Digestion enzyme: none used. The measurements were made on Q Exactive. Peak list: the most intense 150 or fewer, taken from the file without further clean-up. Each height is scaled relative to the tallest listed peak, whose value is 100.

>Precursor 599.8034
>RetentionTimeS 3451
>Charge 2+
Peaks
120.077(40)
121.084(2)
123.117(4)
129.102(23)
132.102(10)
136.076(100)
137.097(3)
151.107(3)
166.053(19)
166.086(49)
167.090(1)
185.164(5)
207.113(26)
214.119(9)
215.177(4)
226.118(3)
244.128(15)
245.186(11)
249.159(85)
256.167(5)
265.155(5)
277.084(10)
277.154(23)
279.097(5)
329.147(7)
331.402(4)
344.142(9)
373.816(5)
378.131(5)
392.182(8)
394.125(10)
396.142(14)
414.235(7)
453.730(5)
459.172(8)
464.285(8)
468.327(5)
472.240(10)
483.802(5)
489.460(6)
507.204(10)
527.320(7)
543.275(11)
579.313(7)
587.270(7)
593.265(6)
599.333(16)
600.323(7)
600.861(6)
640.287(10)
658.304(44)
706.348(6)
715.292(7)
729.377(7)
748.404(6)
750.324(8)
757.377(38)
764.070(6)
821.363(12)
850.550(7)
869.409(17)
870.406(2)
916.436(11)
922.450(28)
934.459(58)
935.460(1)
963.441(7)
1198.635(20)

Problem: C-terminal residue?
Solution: Phenylalanine (F).

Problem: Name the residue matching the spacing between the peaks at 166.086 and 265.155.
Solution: The peaks are 99.069 apart, matching valine (V) with residue mass 99.068.

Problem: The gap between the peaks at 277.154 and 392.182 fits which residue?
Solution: They sit 115.028 apart, and that matches aspartate (D) (residue mass 115.027).

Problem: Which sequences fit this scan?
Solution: LYDDIDKAVF
Reliability: 0.99

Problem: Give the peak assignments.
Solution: 136.076: imm(Y) | 166.086: y1 | 167.090: y1 M+1 | 244.128: internal DK | 249.159: a2 | 265.155: y2 | 277.154: b2 | 279.097: internal YD | 344.142: internal DDI | 392.182: b3 | 394.125: internal YDD | 414.235: internal DKAV | 459.172: internal DDID | 464.285: y4 | 472.240: internal DIDK | 507.204: b4 | 579.313: y5 | 916.436: b8-18 | 922.450: y8 | 934.459: b8 | 935.460: b8 M+1

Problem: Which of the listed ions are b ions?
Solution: b2, b3, b4 and b8.

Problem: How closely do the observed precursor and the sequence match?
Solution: We calculate m/z 599.8032, so the error is +0.4 ppm.

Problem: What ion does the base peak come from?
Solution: m/z 136.076 = imm(Y); the immonium ion of tyrosine.

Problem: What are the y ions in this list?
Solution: y1, y2, y4, y5 and y8.